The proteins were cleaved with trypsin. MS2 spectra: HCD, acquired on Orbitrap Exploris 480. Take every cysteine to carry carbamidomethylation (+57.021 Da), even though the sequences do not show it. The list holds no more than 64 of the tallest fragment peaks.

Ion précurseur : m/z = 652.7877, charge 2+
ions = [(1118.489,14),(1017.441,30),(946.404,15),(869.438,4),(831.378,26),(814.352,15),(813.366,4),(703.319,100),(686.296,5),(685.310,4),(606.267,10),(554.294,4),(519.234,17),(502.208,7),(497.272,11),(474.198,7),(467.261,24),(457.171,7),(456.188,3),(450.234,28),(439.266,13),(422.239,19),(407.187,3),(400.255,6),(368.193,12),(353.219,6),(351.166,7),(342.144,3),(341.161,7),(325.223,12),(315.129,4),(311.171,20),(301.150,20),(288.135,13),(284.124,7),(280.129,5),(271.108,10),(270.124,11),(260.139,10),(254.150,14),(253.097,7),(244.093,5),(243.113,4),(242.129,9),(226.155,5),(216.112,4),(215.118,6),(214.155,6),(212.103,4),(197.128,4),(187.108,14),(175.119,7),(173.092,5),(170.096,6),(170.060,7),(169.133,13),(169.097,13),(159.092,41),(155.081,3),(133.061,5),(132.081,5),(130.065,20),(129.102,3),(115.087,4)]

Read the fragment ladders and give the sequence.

The neutral mass of the precursor (m/z 652.7877, 2+) is 1303.561 Da.

Here is the y series, read from the C-terminus and starting from water plus a proton (19.018):
y1 175.119: +156.101 = R
y 519.234: +344.115 = an unread stretch
y 606.267: +87.033 = S
y 703.319: +97.052 = P
y 831.378: +128.059 = Q
y 946.404: +115.026 = D
y 1017.441: +71.037 = A
y 1118.489: +101.048 = T
From the final y ion to the full peptide (MH+): 186.08 = W

b ions: N-terminus first, starting mass one proton (1.007):
b2 288.135: +287.128 = a gap that could be M + R, or T + W
b 474.198: +186.063 = a gap that could be W, or A + D, or E + G

Result: WTADQPS{344.115}R, incomplete where a mass is shown.

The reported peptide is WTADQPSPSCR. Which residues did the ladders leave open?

344.115 = PSC[+57.0215] (calculated 344.115)
Peptide mass: 1303.562 Da (calculated).

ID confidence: 0.99
Labelled peaks: 155.08 internal TA-H2O, 159.09 imm. W, 173.09 internal TA, 175.12 y1, 244.09 internal DQ, 260.14 a2, 270.12 b2-H2O, 288.14 b2, 315.13 internal ADQ, 341.16 b3-H2O, 407.19 y7-H2O^2+, 456.19 b4-H2O, 474.20 b4, 502.21 y4-NH3, 519.23 y4, 606.27 y5, 685.31 y6-H2O, 686.30 y6-NH3, 703.32 y6, 813.37 y7-H2O, 814.35 y7-NH3, 831.38 y7, 946.40 y8, 1017.44 y9, 1118.49 y10